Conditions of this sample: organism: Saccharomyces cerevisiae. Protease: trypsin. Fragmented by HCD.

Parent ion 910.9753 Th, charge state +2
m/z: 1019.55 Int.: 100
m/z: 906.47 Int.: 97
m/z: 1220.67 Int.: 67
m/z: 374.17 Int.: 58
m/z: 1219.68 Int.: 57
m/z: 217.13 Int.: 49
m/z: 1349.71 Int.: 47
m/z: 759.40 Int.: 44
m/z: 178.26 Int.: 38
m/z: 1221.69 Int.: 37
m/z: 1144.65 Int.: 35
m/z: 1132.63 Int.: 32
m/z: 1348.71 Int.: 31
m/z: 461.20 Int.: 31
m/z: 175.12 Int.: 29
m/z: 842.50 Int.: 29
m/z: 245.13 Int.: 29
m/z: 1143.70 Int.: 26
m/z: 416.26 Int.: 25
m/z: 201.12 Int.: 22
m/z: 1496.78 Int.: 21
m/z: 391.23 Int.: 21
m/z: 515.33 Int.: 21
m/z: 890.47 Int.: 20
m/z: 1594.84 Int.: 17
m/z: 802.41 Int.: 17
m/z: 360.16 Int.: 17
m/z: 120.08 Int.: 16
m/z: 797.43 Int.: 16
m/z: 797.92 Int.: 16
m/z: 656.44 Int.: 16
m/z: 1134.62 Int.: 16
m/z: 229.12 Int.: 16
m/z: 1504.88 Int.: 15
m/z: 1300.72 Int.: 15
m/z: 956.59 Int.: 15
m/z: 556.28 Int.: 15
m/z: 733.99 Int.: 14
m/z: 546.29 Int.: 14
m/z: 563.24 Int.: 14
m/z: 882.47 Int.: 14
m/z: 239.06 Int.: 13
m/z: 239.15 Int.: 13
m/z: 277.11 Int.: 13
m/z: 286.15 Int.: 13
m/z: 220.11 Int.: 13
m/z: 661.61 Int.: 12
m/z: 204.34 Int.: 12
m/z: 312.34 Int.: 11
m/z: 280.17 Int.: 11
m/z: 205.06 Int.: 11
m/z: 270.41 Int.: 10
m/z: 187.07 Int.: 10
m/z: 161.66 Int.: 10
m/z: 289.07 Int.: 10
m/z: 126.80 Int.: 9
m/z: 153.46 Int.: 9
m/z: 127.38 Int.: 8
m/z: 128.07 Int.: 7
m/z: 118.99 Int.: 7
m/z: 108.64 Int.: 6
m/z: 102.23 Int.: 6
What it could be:
#1 IDPFESLLFEDVLQR: 99%
Calculated mass: 1819.9356 Da
Mass error: +0.2 ppm
Intensity explained: 46%
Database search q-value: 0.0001
Measured neutral mass: 1819.936 Da
Residues the ladder does not order: I1-D2, P3-F4, E10-D11, L13-Q14
Annotated peaks: 175.12 (y1); 416.26 (y3); 515.33 (y4); 759.40 (y6); 906.47 (y7); 1019.55 (y8); 1132.63 (y9); 1219.68 (y10); 1348.71 (y11); 229.12 (b2); 802.41 (b7); 286.15 (y2-17); 201.12 (a2); 360.16 (int DPF); 374.17 (int PFE); 461.20 (int PFES); 120.08 (imm F); 1349.71 (y11 iso1)